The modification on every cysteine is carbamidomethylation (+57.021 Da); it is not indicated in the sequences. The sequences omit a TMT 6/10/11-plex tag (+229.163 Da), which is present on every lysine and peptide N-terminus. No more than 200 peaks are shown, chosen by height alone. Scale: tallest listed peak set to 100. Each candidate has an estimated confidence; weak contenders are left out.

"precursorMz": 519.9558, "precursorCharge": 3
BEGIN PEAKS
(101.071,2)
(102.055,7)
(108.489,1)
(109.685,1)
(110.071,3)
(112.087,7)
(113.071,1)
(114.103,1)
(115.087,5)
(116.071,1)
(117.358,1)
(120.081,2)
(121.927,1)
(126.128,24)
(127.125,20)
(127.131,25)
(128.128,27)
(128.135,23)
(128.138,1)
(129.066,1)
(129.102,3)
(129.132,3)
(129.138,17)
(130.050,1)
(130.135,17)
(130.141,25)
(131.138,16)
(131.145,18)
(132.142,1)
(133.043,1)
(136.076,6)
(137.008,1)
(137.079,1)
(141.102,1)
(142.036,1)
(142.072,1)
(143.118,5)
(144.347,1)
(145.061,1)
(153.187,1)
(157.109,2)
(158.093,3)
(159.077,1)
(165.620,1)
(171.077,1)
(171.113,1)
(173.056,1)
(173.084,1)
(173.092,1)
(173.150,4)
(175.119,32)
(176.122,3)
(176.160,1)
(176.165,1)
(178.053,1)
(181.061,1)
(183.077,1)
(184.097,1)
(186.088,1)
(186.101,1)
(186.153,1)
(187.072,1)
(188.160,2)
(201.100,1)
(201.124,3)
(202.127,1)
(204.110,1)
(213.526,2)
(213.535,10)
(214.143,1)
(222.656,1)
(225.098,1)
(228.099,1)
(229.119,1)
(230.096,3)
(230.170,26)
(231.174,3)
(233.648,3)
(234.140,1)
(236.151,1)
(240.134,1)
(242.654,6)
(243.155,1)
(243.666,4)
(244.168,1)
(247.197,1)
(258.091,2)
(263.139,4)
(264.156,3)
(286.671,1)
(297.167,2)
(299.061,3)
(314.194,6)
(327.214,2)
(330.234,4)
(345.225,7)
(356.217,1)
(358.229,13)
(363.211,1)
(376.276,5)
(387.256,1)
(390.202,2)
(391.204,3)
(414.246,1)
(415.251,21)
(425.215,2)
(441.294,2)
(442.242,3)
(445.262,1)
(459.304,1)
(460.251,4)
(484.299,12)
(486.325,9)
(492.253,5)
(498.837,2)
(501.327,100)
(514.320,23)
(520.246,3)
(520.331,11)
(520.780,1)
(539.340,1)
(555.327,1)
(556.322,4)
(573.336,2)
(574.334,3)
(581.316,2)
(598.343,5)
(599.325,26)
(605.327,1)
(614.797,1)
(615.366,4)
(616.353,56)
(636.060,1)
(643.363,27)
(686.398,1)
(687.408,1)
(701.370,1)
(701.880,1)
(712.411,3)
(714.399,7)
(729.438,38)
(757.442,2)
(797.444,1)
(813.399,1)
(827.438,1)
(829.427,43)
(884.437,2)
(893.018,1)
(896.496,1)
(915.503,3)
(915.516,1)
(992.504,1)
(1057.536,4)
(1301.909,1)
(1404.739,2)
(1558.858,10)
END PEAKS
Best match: QGVEADIN[+0.9840]GLRR 99%
Modifications: deamidation on N8; Chemical formula: C62[13C]4H113N20[15N]O22; Calculated mass: 1556.8474 Da; Order taken from the database: L10-R11
Annotation: 101.071 Imm-Q, 102.055 Imm-E, 112.087 Imm-R-NH3, 126.128 reporter ion, 127.125 reporter ion, 127.131 reporter ion, 128.128 reporter ion, 128.135 reporter ion, 128.138 reporter ion, 129.132 reporter ion, 129.138 reporter ion, 130.135 reporter ion, 130.141 reporter ion, 131.138 reporter ion, 131.145 reporter ion, 132.142 reporter ion iso1, 143.118 internal GL-CO, 145.061 internal N[+0.9840]G-CO, 157.109 y1-H2O, 158.093 y1-NH3, 159.077 internal AD-CO, 171.113 internal GL, 173.056 internal N[+0.9840]G, 175.119 y1, 176.122 y1 iso1, 187.072 internal AD, 201.124 internal VE-CO, 202.127 internal VE-CO iso1, 214.143 y3-NH3²⁺, 222.656 y3²⁺, 229.119 internal VE, 230.170 intact tag, 231.174 intact tag iso1, 242.654 y4-NH3²⁺, 243.155 y4-NH3²⁺ iso1, 314.194 y2-NH3, 327.214 internal GLR, 330.234 a1, 358.229 b1, 387.256 a2, 415.251 b2, 442.242 internal N[+0.9840]GLR, 484.299 y4-NH3, 486.325 a3, 501.327 y4, 514.320 b3, 599.325 y5-NH3, 615.366 a4, 616.353 y5, 643.363 b4, 712.411 y6-NH3, 714.399 b5, 729.438 y6, 827.438 y7-NH3, 829.427 b6, 915.503 y8, 1057.536 b8

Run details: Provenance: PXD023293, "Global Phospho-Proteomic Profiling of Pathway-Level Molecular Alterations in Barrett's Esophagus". Organism of origin: Homo sapiens. Recorded for this sample: material: esophageal biopsy; multiplexed: Barrett's esophagus, paired adjacent normal and non-Barrett's control biopsies. Protein digestion was performed with trypsin. Instrument of acquisition: Q Exactive HF-X. The peak lists were processed by MaxQuant, which moves fragments of known charge to their 1+ m/z.